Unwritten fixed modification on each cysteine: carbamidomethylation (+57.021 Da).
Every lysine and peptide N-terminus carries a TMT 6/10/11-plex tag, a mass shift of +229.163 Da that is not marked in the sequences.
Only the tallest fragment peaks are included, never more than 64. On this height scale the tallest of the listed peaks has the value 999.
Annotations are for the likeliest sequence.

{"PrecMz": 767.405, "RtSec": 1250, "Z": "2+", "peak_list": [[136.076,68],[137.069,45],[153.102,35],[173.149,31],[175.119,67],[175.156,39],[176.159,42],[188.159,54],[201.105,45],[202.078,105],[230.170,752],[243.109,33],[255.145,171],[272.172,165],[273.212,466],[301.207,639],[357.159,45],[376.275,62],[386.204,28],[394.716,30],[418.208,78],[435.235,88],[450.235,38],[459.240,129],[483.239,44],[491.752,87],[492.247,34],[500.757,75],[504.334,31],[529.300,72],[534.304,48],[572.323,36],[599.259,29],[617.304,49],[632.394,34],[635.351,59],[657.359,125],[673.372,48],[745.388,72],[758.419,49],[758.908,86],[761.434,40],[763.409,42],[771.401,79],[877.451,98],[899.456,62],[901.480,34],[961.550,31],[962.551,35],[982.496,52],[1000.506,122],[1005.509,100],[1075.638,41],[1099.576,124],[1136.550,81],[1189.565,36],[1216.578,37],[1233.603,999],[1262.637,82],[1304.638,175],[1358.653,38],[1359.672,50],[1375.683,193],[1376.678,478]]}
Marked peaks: 175.12 y1, 272.17 y2, 435.24 y3, 534.30 y4, 635.35 y5, 763.41 y6, 877.45 y7, 1005.51 y8, 1136.55 y9, 1233.60 y10, 617.30 y10^2+, 301.21 b1, 529.30 b3, 657.36 b4, 771.40 b5, 899.46 b6, 1000.51 b7, 1099.58 b8, 1262.64 b9, 255.15 y2-NH3, 418.21 y3-NH3, 1216.58 y10-NH3, 982.50 b7-H2O, 273.21 a1, 243.11 int. QN, 357.16 int. PMQ, 492.25 int. QTVY, 599.26 int. PMQNQ, 136.08 immonium Y, 230.17 intact tag
Peptide call: APMQNQTVYPR
Match confidence: 99%
Lower-ranked matches: nothing close
Formula: C64[13C]4H109N18[15N]O19S
Theoretical neutral mass: 1532.7972 Da
Bond coverage: 10 of 10
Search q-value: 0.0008
Residues whose order the peaks leave open: none

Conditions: In terms of species, the sample is from Chryseobacterium sp. P567. Recorded for this sample: strain: WX1; material: cells; time: 24 h; medium: doxycycline degradation medium. The digest was prepared with trypsin. Recorded with HCD fragmentation (instrument: Orbitrap Exploris 480).